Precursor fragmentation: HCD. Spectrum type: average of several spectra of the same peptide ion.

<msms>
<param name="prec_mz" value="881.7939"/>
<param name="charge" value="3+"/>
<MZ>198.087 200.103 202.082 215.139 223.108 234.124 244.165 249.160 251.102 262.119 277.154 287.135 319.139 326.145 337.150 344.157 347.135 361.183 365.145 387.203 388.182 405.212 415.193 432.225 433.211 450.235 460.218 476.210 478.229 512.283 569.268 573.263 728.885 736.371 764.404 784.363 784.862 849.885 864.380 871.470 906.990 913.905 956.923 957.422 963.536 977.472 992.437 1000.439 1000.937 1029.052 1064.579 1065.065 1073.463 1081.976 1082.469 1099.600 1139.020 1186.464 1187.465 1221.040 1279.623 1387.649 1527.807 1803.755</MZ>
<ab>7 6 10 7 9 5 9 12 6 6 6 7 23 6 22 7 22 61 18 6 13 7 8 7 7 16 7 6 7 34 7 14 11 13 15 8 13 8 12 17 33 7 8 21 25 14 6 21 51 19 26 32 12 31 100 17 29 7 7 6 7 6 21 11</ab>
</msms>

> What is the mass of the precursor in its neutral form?
Taking the proton mass 1.00728 off the m/z and then multiplying by 3 gives 2642.360 Da.

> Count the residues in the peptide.
Residues: 26.

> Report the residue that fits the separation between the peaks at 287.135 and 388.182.
The step is 101.047; threonine (T) has residue mass 101.048 and matches it.

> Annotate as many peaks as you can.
{"244.165": "y_2 +PK", "512.283": "y_5 +PGN", "736.371": "y_7 +SH", "1099.600": "y_10 +HII", "728.885": "y_14^2", "1527.807": "y_15 +A", "764.404": "y_15^2", "871.470": "y_17^2 +TI", "906.990": "y_18^2 +A", "963.536": "y_19^2 +I", "1029.052": "y_20^2 +M", "1064.579": "y_21^2 +A", "287.135": "b_3 +ATN", "388.182": "b_4 +T", "569.268": "b_6-H2O", "326.145": "int(NTQ-H2O)", "344.157": "int(NTQ)", "387.203": "int(AMIA)", "415.193": "int(NTQA)", "1065.065": "y_21^2+i"}

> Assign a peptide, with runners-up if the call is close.
ATNTQAMIATIASGNVHIISHPGNPK
Match probability: 0.99

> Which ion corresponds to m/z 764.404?
The ion at m/z 764.404 is y_15^2, corresponding to the last 15 residues (ASGNVHIISHPGNPK), charge 2+.